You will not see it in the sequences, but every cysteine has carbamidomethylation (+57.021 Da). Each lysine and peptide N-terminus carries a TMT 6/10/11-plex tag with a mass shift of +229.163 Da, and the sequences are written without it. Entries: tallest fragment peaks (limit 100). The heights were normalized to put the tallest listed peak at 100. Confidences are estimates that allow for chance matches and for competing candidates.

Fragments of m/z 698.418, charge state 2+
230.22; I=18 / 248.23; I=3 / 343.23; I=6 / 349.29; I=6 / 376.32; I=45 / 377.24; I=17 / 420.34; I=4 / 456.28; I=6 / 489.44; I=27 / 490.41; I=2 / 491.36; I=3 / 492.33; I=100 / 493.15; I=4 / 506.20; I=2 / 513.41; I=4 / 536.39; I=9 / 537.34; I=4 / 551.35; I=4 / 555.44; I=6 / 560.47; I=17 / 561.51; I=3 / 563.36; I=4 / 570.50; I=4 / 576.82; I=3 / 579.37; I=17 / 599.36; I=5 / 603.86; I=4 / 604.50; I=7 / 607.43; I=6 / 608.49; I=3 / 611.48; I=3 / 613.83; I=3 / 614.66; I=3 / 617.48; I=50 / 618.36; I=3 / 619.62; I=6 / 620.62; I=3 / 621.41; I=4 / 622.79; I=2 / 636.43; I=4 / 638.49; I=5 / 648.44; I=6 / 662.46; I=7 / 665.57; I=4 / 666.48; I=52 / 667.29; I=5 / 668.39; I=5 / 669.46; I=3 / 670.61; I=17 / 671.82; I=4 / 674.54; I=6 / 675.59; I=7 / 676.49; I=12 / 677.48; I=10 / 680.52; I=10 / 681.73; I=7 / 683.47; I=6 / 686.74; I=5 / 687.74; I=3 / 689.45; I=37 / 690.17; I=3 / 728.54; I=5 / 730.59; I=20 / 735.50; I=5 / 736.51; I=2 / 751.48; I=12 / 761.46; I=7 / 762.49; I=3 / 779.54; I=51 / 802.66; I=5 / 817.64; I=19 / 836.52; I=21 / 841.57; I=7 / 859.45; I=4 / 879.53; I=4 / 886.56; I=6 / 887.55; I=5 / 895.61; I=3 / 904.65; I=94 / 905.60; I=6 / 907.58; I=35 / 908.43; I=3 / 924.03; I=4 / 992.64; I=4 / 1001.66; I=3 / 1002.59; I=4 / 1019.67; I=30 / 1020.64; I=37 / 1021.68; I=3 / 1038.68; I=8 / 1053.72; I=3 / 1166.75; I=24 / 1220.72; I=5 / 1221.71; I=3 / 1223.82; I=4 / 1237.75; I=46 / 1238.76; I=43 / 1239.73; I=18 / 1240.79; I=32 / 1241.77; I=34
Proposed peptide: FDSSLGALK
Est. probability: 99%
Theoretical neutral mass: 1394.8175 Da
Intensity explained: 59%
Bond coverage: 8 of 8
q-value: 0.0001
Species: Homo sapiens
Measured neutral mass: 1394.821 Da
Order not fixed by the main ion series: none
Fragment assignments: b2 at 492.33 | y7 at 904.65 | b4 at 666.48 | b5 at 779.54 | y4 at 617.48 | y1 at 376.32 | b8 at 1020.64 | precursor-18^2 at 689.45 | b7 at 907.58 | y8 at 1019.67 | y2 at 489.44 | b6 at 836.52 | y5 at 730.59 | y6 at 817.64 | b3 at 579.37 | y3 at 560.47 | a5 at 751.48 | b5-18 at 761.46 | y7-18 at 886.56 | y7 iso1 at 905.60 | a1 at 349.29 | b4-18 at 648.44 | b4 iso1 at 667.29 | a3 at 551.35 | a7 at 879.53 | b2 iso1 at 493.15 | a8 at 992.64 | y3 iso1 at 561.51 | y8-18 at 1001.66 | b8 iso1 at 1021.68 | b7 iso1 at 908.43 | y4 iso1 at 618.36 | b5-18 iso1 at 762.49 | y2 iso1 at 490.41

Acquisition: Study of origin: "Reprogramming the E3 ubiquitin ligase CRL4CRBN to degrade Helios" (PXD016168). The analysed material came from Homo sapiens. Sample conditions: run type: fraction series; strain: Jurkat; material: cells; health: T-cell acute lymphoblastic leukemia cell line; time: 4 hours; tmt channels: vehicle (DMSO) x3, ALV1 1 µM, ALV2 1 µM; fraction: 14. The protease used was trypsin. Note that the data were acquired on Orbitrap Fusion Lumos with CID fragmentation. Expect fragment mass errors of up to 0.5 m/z.